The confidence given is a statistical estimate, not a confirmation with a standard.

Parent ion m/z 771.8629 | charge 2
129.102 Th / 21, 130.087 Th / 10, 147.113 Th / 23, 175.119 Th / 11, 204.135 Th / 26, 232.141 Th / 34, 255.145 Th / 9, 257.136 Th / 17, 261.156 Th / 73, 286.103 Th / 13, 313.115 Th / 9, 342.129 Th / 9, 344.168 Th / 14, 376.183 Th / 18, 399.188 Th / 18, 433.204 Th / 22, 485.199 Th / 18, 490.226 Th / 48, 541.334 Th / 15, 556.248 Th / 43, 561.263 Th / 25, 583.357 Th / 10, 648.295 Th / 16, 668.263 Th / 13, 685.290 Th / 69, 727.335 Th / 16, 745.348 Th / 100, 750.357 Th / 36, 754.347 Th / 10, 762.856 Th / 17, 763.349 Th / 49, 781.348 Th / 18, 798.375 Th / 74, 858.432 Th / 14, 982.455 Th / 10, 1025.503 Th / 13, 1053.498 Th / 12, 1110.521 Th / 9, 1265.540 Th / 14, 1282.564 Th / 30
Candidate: [Carbamyl]-GRSPDELPSAGGDGGK 0.99
Formula: C61H99N21O26
Precursor mass error: +2.7 ppm
Matched intensity: 84%
Protein's organism: Homo sapiens
Residues the ladder does not order: G1-R2, P4-D5
Annotation: 147.113 -> y(1); 204.135 -> y(2); 261.156 -> y(3); 376.183 -> y(4); 433.204 -> y(5); 490.226 -> y(6); 561.263 -> y(7); 648.295 -> y(8); 745.348 -> y(9); 858.432 -> y(10); 257.136 -> b(2); 344.168 -> b(3); 556.248 -> b(5); 685.290 -> b(6); 798.375 -> b(7); 982.455 -> b(9); 1053.498 -> b(10); 1110.521 -> b(11); 1282.564 -> b(13); 129.102 -> y(1)-H2O; 130.087 -> y(1)-NH3; 727.335 -> y(9)-H2O; 668.263 -> b(6)-NH3; 781.348 -> b(7)-NH3; 1265.540 -> b(13)-NH3; 1025.503 -> a(10); 762.856 -> precursor-H2O++; 763.349 -> precursor-NH3++; 342.129 -> internal-PDE; 485.199 -> internal-PSAGGD

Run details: Sample source (organism): Homo sapiens. The sample: clinical group: histologically normal; time: adult; material: CD4+ T cells; extract: basic reversed-phase peptide fractionation; method: basic reversed-phase fractionation, LTQ Orbitrap Elite; fraction: 05. enzyme=trypsin. MS/MS fragmentation: HCD.